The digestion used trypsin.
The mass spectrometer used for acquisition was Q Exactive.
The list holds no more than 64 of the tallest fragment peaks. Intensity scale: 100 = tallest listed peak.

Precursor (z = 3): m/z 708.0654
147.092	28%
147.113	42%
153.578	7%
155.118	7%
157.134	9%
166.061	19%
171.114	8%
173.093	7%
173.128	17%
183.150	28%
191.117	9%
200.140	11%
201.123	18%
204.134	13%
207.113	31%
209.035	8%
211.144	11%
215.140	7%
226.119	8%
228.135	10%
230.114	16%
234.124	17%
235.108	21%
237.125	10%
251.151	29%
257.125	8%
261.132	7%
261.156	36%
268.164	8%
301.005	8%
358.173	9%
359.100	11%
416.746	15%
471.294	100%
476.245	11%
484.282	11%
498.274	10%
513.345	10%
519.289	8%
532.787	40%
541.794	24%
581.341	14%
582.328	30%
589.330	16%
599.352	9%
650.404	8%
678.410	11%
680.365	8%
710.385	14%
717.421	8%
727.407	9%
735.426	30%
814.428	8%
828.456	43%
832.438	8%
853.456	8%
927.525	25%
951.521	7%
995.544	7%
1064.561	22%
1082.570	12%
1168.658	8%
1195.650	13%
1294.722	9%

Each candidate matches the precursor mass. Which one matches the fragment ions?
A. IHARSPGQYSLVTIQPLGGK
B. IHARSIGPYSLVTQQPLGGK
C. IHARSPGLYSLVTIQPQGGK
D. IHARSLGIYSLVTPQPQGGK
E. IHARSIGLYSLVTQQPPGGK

Choose B, IHARSIGPYSLVTQQPLGGK. Matched b and y fragment ions: 6 for A, 18 for B, 14 for C, 6 for D and 7 for E.

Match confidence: very strong, 99%
Identified fragments: y1 at 147.113 | int. IG at 171.114 | int. SI-CO at 173.128 | int. PL-CO at 183.150 | int. SI at 201.123 | y2 at 204.134 | int. PL at 211.144 | int. QP at 226.119 | int. LGG at 228.135 | int. TQ at 230.114 | b2 at 251.151 | int. QQ at 257.125 | y3 at 261.156 | int. IGP at 268.164 | int. TQQ at 358.173 | b8^2 at 416.746 | y5 at 471.294 | b9^2 at 498.274 | b10-H2O^2 at 532.787 | b10^2 at 541.794 | y6-NH3 at 582.328 | b11-H2O^2 at 589.330 | y6 at 599.352 | b6 at 678.410 | y7-NH3 at 710.385 | b7-H2O at 717.421 | y7 at 727.407 | b7 at 735.426 | y16-NH3^2 at 814.428 | y8 at 828.456 | y9 at 927.525 | b18-NH3^2 at 951.521 | b9 at 995.544 | b10-H2O at 1064.561 | b10 at 1082.570 | b11 at 1195.650 | b12 at 1294.722